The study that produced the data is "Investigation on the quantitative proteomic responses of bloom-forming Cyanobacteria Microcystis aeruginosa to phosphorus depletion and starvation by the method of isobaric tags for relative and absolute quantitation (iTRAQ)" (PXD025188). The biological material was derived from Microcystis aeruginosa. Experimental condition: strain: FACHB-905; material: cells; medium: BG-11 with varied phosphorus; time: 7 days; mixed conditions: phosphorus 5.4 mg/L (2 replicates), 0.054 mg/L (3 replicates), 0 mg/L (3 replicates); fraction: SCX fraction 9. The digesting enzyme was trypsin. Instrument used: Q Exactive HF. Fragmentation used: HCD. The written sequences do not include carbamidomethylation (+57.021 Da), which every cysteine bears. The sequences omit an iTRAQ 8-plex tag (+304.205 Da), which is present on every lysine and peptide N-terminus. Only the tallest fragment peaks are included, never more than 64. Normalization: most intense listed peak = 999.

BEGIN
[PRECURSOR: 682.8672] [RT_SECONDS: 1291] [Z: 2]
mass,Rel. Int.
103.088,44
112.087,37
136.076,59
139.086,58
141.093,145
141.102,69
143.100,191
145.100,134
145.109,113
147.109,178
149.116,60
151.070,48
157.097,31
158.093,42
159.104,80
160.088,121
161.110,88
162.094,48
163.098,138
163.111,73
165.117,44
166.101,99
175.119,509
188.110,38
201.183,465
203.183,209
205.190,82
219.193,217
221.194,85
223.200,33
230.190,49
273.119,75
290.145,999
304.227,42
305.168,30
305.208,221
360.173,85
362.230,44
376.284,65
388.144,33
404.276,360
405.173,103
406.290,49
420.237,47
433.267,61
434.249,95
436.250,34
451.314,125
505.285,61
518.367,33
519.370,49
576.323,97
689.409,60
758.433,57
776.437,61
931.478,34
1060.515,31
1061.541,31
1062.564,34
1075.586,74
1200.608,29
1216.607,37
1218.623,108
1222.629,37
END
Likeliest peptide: EAALSIAN(deam)DR [0.99]
Modifications: deamidation on N8
Elemental formula: C50[13C]7H97N16[15N]O21
Calculated mass: 1363.7250 Da
Explained intensity: 34%
Cleavages seen: 8 of 9
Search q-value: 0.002
Source protein: Phycocyanin beta subunit (cpcB1, B0JHB5)
Location: 136-145
Taxon: Microcystis aeruginosa
Stretches of unproven order: I6-A7
Peak identities: 112.087: immonium R-NH3; 158.093: y1-NH3; 175.119: y1; 273.119: y2-NH3; 290.145: y2; 388.144: y3-NH3; 405.173: y3; 434.249: b1; 505.285: b2; 576.323: b3; 689.409: b4; 758.433: b5-H2O; 776.437: b5; 931.478: y9; 1075.586: b8